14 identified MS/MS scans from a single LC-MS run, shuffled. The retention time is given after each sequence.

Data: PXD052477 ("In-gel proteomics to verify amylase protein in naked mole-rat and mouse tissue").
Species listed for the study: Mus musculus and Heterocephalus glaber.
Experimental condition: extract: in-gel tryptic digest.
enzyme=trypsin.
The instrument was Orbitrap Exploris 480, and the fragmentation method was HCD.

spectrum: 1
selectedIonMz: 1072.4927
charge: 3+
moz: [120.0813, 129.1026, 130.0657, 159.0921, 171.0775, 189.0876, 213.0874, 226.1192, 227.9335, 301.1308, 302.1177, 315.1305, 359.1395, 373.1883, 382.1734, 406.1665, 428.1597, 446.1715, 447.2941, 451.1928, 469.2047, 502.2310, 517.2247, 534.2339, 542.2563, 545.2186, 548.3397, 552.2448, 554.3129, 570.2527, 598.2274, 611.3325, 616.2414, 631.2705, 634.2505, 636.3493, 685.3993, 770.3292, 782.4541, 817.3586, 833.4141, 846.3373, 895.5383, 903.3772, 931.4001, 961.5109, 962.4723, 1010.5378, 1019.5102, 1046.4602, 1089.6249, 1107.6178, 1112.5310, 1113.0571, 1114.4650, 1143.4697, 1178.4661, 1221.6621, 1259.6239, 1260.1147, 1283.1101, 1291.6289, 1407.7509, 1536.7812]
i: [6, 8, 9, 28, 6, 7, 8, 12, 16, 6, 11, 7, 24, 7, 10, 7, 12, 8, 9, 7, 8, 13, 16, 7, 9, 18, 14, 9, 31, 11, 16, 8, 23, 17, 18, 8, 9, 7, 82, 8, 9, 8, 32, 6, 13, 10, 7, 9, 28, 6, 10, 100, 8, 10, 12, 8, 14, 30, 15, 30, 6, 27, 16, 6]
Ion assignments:
mz,ion
447.2941,y4
548.3397,y5 +T
685.3993,y6 +H
782.4541,y7 +P
895.5383,y8 +L
1107.6178,y10 +PD
554.3129,y10(2+)
1221.6621,y11 +N
611.3325,y11(2+)
1407.7509,y12 +W
1536.7812,y13 +E
833.4141,y14(2+) +E
1019.5102,y17(2+) +PQF
1291.6289,y21(2+)
189.0876,b2 +ST
634.2505,b7
1178.4661,b11
129.1026,y1-H2O
962.4723,y16-NH3(2+)
1283.1101,y21-NH3(2+)
171.0775,b2-H2O
315.1305,b4-H2O
469.2047,b6-H2O
570.2527,b7-CH4SO
616.2414,b7-H2O
1114.4650,b11-CH4SO
213.0874,internal-PD
226.1192,internal-PQ
301.1308,internal-NW
302.1177,internal-PGM(ox)
359.1395,internal-PM(ox)N
373.1883,internal-PQF
502.2310,internal-PQFE
545.2186,internal-PM(ox)NW
631.2705,internal-PQFEE
636.3493,internal-PHTTAK
770.3292,internal-PM(ox)NWPQ
817.3586,internal-PQFEEW
120.0813,F immonium
159.0921,W immonium
Shortlist: {"STSGPGM(ox)PM(ox)NWPQFEEWNPDLPHTTAKK": "confident, 99%"}
RT (min): 42.6

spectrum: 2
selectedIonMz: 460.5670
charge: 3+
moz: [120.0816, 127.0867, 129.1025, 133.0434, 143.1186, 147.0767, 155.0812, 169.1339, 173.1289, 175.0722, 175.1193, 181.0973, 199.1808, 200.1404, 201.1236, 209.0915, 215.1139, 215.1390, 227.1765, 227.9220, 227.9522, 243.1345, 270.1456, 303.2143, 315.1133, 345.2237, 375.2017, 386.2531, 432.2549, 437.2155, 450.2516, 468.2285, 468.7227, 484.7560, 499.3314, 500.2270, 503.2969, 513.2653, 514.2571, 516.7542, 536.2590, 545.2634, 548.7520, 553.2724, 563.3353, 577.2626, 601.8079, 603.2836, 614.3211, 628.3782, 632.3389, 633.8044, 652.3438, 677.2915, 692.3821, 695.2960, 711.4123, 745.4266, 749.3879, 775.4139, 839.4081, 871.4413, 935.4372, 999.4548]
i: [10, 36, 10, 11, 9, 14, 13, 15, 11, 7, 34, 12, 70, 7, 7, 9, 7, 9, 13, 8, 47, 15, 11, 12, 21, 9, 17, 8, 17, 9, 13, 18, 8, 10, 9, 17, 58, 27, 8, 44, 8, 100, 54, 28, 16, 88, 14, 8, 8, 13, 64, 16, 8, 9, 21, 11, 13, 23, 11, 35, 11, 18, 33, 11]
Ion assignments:
mz,ion
175.1193,y1 +R
303.2143,y2 +K
450.2516,y3 +M(ox)
563.3353,y4 +I
692.3821,y5 +E
839.4081,y6 +M(ox)
999.4548,y7 +C(cam)
500.2270,y7(2+)
548.7520,y8(2+) +P
577.2626,y9(2+) +G
633.8044,y10(2+) +L
227.1765,b2 +LL
603.2836,b10(2+)
386.2531,y3-CH4SO
628.3782,y5-CH4SO
775.4139,y6-CH4SO
468.2285,y7-CH4SO(2+)
516.7542,y8-CH4SO(2+)
545.2634,y9-CH4SO(2+)
601.8079,y10-CH4SO(2+)
199.1808,a2
315.1133,internal-GPC(cam)
133.0434,C(cam) immonium
Shortlist: {"LLGPC(cam)M(ox)EIM(ox)KR": "confident, 99%"}
RT (min): 26.7

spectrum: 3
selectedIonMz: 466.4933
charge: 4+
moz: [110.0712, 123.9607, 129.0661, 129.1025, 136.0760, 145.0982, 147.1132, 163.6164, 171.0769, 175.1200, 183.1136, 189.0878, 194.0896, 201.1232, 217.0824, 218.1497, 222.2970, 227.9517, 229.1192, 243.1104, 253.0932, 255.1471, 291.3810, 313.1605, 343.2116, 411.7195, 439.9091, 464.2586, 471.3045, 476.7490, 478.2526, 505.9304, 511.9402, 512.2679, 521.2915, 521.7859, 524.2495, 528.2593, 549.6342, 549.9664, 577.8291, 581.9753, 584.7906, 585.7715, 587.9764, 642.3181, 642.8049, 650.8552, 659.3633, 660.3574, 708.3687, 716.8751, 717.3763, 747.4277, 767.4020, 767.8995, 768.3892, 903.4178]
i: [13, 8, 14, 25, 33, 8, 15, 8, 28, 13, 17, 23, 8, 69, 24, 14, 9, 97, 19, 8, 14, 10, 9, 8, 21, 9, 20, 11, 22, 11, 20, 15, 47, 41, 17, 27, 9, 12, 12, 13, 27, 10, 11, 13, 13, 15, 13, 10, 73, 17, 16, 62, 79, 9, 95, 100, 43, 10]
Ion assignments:
mz,ion
175.1200,y1 +R
343.2116,y3 +AP
471.3045,y4 +K
464.2586,y7(2+) +RHY
521.2915,y8(2+) +N
577.8291,y9(2+) +L
659.3633,y10(2+) +Y
439.9091,y10(3+)
716.8751,y11(2+) +D
478.2526,y11(3+)
767.4020,y12(2+) +T
511.9402,y12(3+)
549.6342,y13(3+) +L
587.9764,y14(3+) +D
217.0824,b2 +TD
255.1471,y2-NH3
650.8552,y10-NH3(2+)
708.3687,y11-NH3(2+)
189.0878,a2
201.1232,internal-DL-CO
229.1192,internal-DL
110.0712,H immonium
136.0760,Y immonium
549.9664,y13(3+) iso1
717.3763,y11(2+) iso1
767.8995,y12(2+) iso1
Shortlist: {"TDLTDYLNRHYKAPR": "confident, 99%"}
RT (min): 35.5

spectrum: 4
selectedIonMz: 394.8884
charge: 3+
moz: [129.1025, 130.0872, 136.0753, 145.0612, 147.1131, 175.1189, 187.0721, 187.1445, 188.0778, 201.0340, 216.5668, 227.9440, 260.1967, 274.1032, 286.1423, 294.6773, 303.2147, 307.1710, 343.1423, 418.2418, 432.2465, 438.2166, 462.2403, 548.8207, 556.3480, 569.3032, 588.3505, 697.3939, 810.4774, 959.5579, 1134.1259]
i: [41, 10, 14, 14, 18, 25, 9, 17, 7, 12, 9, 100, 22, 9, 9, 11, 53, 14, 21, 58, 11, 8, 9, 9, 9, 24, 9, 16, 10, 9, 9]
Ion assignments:
mz,ion
147.1131,y1 +K
260.1967,y2 +L
432.2465,y4 +GD
569.3032,y5 +H
697.3939,y6 +K
810.4774,y7 +I
145.0612,b2 +SG
274.1032,b3 +E
462.2403,b9(2+)
129.1025,y1-H2O
130.0872,y1-NH3
286.1423,internal-GEV
Shortlist: {"SGEVIKHGDLK": "confident, 99%"}
RT (min): 14.1

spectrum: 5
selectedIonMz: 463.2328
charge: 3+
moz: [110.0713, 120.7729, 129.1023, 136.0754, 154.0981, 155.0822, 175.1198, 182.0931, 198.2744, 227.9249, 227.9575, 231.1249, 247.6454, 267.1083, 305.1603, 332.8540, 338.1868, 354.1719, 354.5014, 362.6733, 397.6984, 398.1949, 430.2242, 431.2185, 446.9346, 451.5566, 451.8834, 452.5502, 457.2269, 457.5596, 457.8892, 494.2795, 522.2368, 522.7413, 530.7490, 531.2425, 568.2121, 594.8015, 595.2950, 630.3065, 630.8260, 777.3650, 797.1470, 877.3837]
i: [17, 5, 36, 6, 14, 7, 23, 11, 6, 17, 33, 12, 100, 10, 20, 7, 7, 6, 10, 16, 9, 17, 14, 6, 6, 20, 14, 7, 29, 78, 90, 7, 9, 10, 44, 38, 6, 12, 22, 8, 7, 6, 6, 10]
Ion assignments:
mz,ion
175.1198,y1 +R
494.2795,y3 +YR
247.6454,y3(2+)
305.1603,y4(2+) +D
397.6984,y6(2+) +AN
530.7490,y8(2+) +HE
594.8015,y9(2+) +K
630.3065,y10(2+) +A
777.3650,y6-NH3
522.2368,y8-NH3(2+)
182.0931,b2-H2O
877.3837,b8-NH3
457.2269,prec-H2O(3+)
457.5596,prec-NH3(3+)
267.1083,internal-HE
110.0713,H immonium
136.0754,Y immonium
522.7413,y8-NH3(2+) iso1
Shortlist: {"QAKHEANDYRR": "confident, 99%"}
RT (min): 5.9

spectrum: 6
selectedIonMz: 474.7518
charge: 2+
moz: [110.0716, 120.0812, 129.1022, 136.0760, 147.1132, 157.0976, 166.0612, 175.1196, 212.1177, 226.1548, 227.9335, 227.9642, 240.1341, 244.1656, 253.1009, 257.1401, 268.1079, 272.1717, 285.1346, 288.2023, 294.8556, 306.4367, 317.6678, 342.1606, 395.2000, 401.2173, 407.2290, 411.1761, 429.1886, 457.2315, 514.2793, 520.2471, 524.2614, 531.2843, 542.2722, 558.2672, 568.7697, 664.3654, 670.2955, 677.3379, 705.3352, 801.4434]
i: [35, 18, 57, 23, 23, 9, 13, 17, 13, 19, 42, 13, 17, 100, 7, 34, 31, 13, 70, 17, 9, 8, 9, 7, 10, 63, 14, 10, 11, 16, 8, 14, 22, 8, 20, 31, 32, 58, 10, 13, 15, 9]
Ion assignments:
mz,ion
147.1132,y1 +K
244.1656,y2 +P
407.2290,y3 +Y
664.3654,y6 +GSI
401.2173,y7(2+) +H
285.1346,b2 +FH
429.1886,b4 +GS
542.2722,b5 +I
705.3352,b6 +Y
129.1022,y1-H2O
226.1548,y2-H2O
411.1761,b4-H2O
524.2614,b5-H2O
257.1401,a2
514.2793,a5
677.3379,a6
110.0716,H immonium
120.0812,F immonium
136.0760,Y immonium
Shortlist: {"FHGSIYPK": "confident, 99%"}
RT (min): 22.0

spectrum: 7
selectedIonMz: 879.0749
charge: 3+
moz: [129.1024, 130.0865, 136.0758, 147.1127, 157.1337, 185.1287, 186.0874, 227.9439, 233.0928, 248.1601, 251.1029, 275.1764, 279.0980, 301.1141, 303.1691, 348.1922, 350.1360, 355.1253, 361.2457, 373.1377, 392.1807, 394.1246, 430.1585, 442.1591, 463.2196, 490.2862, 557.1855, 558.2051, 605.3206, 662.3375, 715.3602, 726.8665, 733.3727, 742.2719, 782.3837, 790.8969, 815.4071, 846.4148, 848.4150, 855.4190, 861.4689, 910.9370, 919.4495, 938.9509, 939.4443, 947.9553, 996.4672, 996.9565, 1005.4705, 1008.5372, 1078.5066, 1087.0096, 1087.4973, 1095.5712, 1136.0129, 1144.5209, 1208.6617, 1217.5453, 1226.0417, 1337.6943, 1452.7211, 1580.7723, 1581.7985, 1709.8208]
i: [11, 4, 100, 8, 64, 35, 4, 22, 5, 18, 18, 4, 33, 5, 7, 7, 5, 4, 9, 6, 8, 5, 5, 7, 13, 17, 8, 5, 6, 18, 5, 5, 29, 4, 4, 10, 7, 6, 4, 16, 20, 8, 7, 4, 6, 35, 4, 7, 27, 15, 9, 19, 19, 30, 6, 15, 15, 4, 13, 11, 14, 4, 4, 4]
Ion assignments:
mz,ion
147.1127,y1 +K
248.1601,y2 +T
361.2457,y3 +L
490.2862,y4 +E
605.3206,y5 +D
662.3375,y6 +G
733.3727,y7 +A
861.4689,y8 +K
1008.5372,y9 +F
1095.5712,y10 +S
1208.6617,y11 +L
1337.6943,y12 +E
1452.7211,y13 +D
726.8665,y13(2+)
1580.7723,y14 +Q
790.8969,y14(2+)
1709.8208,y15 +E
855.4190,y15(2+)
919.4495,y16(2+) +Q
947.9553,y17(2+) +G
1005.4705,y18(2+) +D
1087.0096,y19(2+) +Y
1144.5209,y20(2+) +D
1226.0417,y21(2+) +Y
185.1287,b2 +AL
348.1922,b3 +Y
463.2196,b4 +D
129.1024,y1-H2O
130.0865,y1-NH3
715.3602,y7-H2O
782.3837,y14-NH3(2+)
846.4148,y15-H2O(2+)
910.9370,y16-NH3(2+)
938.9509,y17-H2O(2+)
939.4443,y17-NH3(2+)
996.4672,y18-H2O(2+)
996.9565,y18-NH3(2+)
1136.0129,y20-NH3(2+)
1217.5453,y21-NH3(2+)
157.1337,a2
186.0874,internal-GQ
251.1029,internal-YD-CO
279.0980,internal-YD
301.1141,internal-DGQ
355.1253,internal-EQD-H2O
373.1377,internal-EQD
392.1807,internal-LYD
394.1246,internal-DYD
430.1585,internal-DGQE
442.1591,internal-YDY
557.1855,internal-YDYD
136.0758,Y immonium
Shortlist: {"ALYDYDGQEQDELSFKAGDELTK": "confident, 99%"}
RT (min): 41.5

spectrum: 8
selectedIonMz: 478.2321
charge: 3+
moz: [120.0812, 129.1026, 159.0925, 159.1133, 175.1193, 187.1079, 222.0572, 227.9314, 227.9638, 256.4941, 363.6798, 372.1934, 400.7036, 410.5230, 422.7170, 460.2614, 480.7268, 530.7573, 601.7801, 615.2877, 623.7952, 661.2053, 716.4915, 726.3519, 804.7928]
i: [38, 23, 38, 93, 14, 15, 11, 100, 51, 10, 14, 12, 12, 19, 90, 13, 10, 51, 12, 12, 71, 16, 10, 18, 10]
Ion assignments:
mz,ion
175.1193,y1 +R
460.2614,y3 +RE
372.1934,y6(2+) +PAD
422.7170,y7(2+) +T
530.7573,y9(2+) +TD
623.7952,y10(2+) +W
187.1079,b2 +SV
726.3519,y6-NH3
363.6798,y6-NH3(2+)
615.2877,y10-NH3(2+)
159.1133,a2
159.0925,W immonium
Shortlist: {"SVWTDTPADRER": "confident, 99%"}
RT (min): 26.0

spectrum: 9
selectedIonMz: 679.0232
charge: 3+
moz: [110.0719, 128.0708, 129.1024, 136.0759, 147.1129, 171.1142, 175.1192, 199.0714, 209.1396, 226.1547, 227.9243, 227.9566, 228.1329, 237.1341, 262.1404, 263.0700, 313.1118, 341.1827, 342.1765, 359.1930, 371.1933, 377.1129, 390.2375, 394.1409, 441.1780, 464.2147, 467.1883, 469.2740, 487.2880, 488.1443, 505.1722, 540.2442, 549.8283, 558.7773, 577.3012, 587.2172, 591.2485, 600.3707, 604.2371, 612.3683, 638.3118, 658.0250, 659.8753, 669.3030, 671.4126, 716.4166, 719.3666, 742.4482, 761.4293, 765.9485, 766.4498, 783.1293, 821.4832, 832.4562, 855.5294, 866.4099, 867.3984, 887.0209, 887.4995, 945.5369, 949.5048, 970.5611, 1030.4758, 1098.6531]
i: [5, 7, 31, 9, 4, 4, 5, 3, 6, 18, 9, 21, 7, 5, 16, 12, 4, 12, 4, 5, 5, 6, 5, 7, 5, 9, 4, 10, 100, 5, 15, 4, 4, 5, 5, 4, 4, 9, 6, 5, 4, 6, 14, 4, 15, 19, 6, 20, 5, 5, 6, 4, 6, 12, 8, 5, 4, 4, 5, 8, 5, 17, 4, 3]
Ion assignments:
mz,ion
147.1129,y1 +K
262.1404,y2 +D
390.2375,y3 +K
487.2880,y4 +P
600.3707,y5 +I
671.4126,y6 +A
742.4482,y7 +A
855.5294,y8 +L
970.5611,y9 +D
1098.6531,y10 +K
549.8283,y10(2+)
659.8753,y12(2+) +GY
716.4166,y13(2+) +L
765.9485,y14(2+) +V
263.0700,b2 +M(ox)D
377.1129,b3 +N
505.1722,b4 +Q
604.2371,b5 +V
129.1024,y1-H2O
469.2740,y4-H2O
199.0714,b2-CH4SO
488.1443,b4-NH3
540.2442,b5-CH4SO
587.2172,b5-NH3
638.3118,b11-H2O(2+)
171.1142,internal-LG
226.1547,internal-PK
228.1329,internal-QV
341.1827,internal-PKD
342.1765,internal-NQV
371.1933,internal-DLAA
464.2147,internal-GYKD
136.0759,Y immonium
766.4498,y14(2+) iso1
Shortlist: {"M(ox)DNQVLGYKDLAAIPKDK": "confident, 99%"}
RT (min): 37.5

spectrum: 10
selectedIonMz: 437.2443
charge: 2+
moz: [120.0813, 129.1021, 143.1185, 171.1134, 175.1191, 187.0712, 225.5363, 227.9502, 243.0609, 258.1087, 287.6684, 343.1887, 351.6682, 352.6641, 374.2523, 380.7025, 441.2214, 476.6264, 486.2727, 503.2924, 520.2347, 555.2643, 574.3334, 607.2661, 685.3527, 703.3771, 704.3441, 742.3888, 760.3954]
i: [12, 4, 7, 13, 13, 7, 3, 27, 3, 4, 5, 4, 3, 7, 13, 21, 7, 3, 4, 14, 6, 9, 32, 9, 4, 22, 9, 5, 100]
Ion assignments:
mz,ion
175.1191,y1 +R
374.2523,y3 +AK
503.2924,y4 +E
574.3334,y5 +A
287.6684,y5(2+)
703.3771,y6 +E
760.3954,y7 +G
380.7025,y7(2+)
171.1134,b2 +IG
486.2727,y4-NH3
343.1887,y6-H2O(2+)
742.3888,y7-H2O
143.1185,a2
187.0712,internal-GE
258.1087,internal-GEA
Shortlist: {"IGEAEAKR": "confident, 99%"}
RT (min): 8.4

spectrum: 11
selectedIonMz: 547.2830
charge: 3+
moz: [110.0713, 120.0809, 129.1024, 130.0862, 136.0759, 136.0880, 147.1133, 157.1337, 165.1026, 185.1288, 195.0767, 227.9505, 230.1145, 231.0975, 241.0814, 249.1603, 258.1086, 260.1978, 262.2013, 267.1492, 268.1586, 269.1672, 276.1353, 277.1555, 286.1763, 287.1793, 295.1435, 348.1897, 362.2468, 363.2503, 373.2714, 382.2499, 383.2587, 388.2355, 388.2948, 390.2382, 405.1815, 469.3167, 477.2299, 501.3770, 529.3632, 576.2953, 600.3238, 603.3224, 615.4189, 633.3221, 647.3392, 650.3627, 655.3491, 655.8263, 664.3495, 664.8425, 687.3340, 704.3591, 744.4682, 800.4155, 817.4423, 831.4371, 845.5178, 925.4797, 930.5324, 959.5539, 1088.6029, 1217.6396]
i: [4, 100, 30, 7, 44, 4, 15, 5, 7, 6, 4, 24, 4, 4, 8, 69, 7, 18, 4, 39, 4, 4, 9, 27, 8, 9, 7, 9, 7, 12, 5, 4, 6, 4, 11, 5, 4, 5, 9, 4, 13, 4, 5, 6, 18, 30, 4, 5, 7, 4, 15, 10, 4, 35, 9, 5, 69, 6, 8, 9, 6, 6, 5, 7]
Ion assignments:
mz,ion
147.1133,y1 +K
260.1978,y2 +L
388.2948,y3 +K
501.3770,y4 +L
615.4189,y5 +N
744.4682,y6 +E
845.5178,y7 +T
959.5539,y8 +N
1088.6029,y9 +E
1217.6396,y10 +E
295.1435,b2 +FF
129.1024,y1-H2O
130.0862,y1-NH3
600.3238,y10-H2O(2+)
664.3495,y11-H2O(2+)
664.8425,y11-NH3(2+)
267.1492,a2
469.3167,internal-NLKL
120.0809,F immonium
Shortlist: {"FFQEENTENLKLK": "confident, 99%"}
RT (min): 34.9

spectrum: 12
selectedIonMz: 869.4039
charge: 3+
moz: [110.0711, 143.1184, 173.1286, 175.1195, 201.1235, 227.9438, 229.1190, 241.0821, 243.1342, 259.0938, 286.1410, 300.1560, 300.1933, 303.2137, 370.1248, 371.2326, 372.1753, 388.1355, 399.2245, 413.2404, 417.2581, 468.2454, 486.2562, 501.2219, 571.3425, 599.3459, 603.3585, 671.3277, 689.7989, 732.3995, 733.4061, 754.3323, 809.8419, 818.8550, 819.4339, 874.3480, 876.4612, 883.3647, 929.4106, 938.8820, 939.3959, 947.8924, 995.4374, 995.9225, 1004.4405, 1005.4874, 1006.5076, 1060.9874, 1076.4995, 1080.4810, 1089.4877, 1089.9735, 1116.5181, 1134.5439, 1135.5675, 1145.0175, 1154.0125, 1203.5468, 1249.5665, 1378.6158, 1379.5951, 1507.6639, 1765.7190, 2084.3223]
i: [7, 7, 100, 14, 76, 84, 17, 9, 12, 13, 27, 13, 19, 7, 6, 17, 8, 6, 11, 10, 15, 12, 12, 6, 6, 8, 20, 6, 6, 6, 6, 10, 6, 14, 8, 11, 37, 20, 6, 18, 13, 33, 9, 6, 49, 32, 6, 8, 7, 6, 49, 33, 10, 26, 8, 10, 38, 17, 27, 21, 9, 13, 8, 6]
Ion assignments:
mz,ion
175.1195,y1 +R
303.2137,y2 +K
417.2581,y3 +N
603.3585,y5 +SV
732.3995,y6 +E
819.4339,y7 +S
876.4612,y8 +G
1005.4874,y9 +E
1134.5439,y10 +E
1249.5665,y11 +D
1378.6158,y12 +E
689.7989,y12(2+)
1507.6639,y13 +E
754.3323,y13(2+)
818.8550,y14(2+) +E
1765.7190,y15 +E
883.3647,y15(2+)
947.8924,y16(2+) +E
1004.4405,y17(2+) +I
1060.9874,y18(2+) +I
1089.4877,y19(2+) +G
1154.0125,y20(2+) +E
1203.5468,y21(2+) +V
201.1235,b2 +SI
300.1933,b3 +V
486.2562,b5 +EG
599.3459,b6 +I
1116.5181,y10-H2O
809.8419,y14-H2O(2+)
938.8820,y16-H2O(2+)
939.3959,y16-NH3(2+)
995.4374,y17-H2O(2+)
995.9225,y17-NH3(2+)
1080.4810,y19-H2O(2+)
1145.0175,y20-H2O(2+)
468.2454,b5-H2O
173.1286,a2
571.3425,a6
229.1190,internal-VE
241.0821,internal-EE-H2O
243.1342,internal-IE
259.0938,internal-EE
286.1410,internal-VEG
300.1560,internal-EGI
370.1248,internal-EEE-H2O
372.1753,internal-IEE
388.1355,internal-EEE
399.2245,internal-IVEG
413.2404,internal-EGII
501.2219,internal-IEEE
Shortlist: {"SIVEGIIEEEEEDEEGSESVNKR": "confident, 99%"}
RT (min): 42.5

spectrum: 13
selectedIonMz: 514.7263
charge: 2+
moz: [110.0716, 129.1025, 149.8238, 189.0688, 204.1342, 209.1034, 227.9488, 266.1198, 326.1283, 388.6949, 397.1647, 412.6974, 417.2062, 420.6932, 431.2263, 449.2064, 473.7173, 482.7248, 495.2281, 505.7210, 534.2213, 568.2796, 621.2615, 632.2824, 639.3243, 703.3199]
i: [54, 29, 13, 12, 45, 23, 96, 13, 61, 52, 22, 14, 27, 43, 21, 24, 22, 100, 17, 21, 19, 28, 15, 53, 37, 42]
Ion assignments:
mz,ion
204.1342,y2 +GK
495.2281,y5 +SGM(ox)
632.2824,y6 +H
703.3199,y7 +A
420.6932,y8(2+) +H
449.2064,y9(2+) +G
189.0688,b2 +MG
326.1283,b3 +H
397.1647,b4 +A
534.2213,b5 +H
621.2615,b6 +S
129.1025,y1-H2O
431.2263,y5-CH4SO
639.3243,y7-CH4SO
388.6949,y8-CH4SO(2+)
417.2062,y9-CH4SO(2+)
482.7248,prec-CH4SO(2+)
505.7210,prec-H2O(2+)
209.1034,internal-HA
110.0716,H immonium
Shortlist: {"MGHAHSGM(ox)GK": "confident, 99%"}
RT (min): 5.6

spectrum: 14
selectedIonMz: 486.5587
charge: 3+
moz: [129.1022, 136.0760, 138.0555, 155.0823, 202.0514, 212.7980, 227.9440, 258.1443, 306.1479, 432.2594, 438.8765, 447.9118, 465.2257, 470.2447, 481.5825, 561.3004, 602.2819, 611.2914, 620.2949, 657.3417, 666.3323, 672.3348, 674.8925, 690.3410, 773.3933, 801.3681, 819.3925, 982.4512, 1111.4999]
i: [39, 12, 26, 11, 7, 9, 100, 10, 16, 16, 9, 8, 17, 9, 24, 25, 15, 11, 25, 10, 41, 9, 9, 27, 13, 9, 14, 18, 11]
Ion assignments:
mz,ion
432.2594,y3 +ERK
561.3004,y4 +E
690.3410,y5 +E
819.3925,y6 +E
982.4512,y7 +Y
1111.4999,y8 +E
620.2949,y9(2+) +K
129.1022,y1-H2O
672.3348,y5-H2O
801.3681,y6-H2O
611.2914,y9-H2O(2+)
155.0823,b2-CH4SO
465.2257,prec-CH4SO(3+)
136.0760,Y immonium
Shortlist: {"AM(ox)KEYEEEERK": "confident, 99%"}
RT (min): 8.1